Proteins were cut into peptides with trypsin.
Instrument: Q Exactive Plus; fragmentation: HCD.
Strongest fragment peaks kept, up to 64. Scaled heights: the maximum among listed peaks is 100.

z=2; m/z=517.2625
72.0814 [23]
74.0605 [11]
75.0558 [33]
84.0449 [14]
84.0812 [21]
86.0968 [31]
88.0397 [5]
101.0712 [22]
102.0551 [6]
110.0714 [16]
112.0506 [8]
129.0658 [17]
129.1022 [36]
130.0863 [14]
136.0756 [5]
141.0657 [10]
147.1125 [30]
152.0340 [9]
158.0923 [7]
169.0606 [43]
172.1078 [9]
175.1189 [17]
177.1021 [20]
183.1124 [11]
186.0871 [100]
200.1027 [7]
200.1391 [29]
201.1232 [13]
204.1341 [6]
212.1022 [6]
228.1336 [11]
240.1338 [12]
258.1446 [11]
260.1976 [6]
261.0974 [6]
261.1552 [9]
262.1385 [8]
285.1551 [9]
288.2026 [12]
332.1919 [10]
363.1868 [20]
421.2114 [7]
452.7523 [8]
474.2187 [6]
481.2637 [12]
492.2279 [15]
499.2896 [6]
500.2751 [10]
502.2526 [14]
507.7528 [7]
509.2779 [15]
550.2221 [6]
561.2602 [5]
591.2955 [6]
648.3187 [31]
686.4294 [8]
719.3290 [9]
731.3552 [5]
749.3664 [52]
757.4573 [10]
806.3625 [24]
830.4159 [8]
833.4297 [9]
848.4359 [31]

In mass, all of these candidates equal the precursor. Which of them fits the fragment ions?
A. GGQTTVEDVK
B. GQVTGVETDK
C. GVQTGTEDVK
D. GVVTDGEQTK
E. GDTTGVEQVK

Chosen: B (GQVTGVETDK).

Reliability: near certain, 99%
Marked peaks:
* 147.1125 = y1
* 262.1385 = y2
* 363.1868 = y3
* 492.2279 = y4
* 591.2955 = y5
* 648.3187 = y6
* 749.3664 = y7
* 848.4359 = y8
* 186.0871 = b2
* 285.1551 = b3
* 129.1022 = y1-H2O
* 130.0863 = y1-NH3
* 474.2187 = y4-H2O
* 731.3552 = y7-H2O
* 830.4159 = y8-H2O
* 169.0606 = b2-NH3
* 158.0923 = a2
* 183.1124 = internal VT-H2O
* 200.1391 = internal QV-CO
* 201.1232 = internal VT
* 228.1336 = internal QV
* 240.1338 = internal VTG-H2O
* 258.1446 = internal VTG
* 72.0814 = immonium V
* 74.0605 = immonium T
* 84.0449 = immonium E-H2O
* 84.0812 = immonium K-NH3
* 88.0397 = immonium D
* 101.0712 = immonium Q
* 102.0551 = immonium E